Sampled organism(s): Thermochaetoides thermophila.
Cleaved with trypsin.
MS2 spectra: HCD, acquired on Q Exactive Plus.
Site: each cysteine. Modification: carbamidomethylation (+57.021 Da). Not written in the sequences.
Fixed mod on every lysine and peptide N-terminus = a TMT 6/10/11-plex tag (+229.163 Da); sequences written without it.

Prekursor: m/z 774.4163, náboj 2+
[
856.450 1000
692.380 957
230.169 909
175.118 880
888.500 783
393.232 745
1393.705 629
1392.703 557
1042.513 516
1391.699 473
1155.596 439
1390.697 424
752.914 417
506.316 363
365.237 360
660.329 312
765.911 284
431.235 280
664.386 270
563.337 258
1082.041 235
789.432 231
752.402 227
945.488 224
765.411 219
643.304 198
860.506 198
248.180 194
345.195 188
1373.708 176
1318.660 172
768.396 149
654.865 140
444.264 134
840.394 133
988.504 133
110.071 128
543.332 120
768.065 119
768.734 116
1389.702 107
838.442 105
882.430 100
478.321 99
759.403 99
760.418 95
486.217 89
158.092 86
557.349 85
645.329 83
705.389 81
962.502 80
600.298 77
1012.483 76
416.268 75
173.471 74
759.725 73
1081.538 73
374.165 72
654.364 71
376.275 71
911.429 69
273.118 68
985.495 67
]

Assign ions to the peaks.
- 175.118: y1
- 660.329: y6
- 759.403: y7
- 856.450: y8
- 985.495: y9
- 1042.513: y10
- 1155.596: y11
- 393.232: b1
- 506.316: b2
- 563.337: b3
- 692.380: b4
- 789.432: b5
- 888.500: b6
- 1373.708: b11
- 158.092: y1-NH3
- 273.118: y2-NH3
- 374.165: y3-NH3
- 643.304: y6-NH3
- 838.442: y8-H2O
- 365.237: a1
- 478.321: a2
- 664.386: a4
- 860.506: a6
- 765.411: precursor-H2O++
- 486.217: int PTATD
- 230.169: cleaved tag
- 765.911: precursor-H2O++ 13C

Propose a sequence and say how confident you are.
1. YLGEPVPTATDR (prob. 99%)

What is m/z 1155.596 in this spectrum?
At m/z 1155.596: y11, corresponding to the last 11 residues (LGEPVPTATDR), charge 1+.

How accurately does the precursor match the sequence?
Expected m/z 774.4170; deviation -0.9 ppm.

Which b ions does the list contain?
b1, b2, b3, b4, b5, b6 and b11.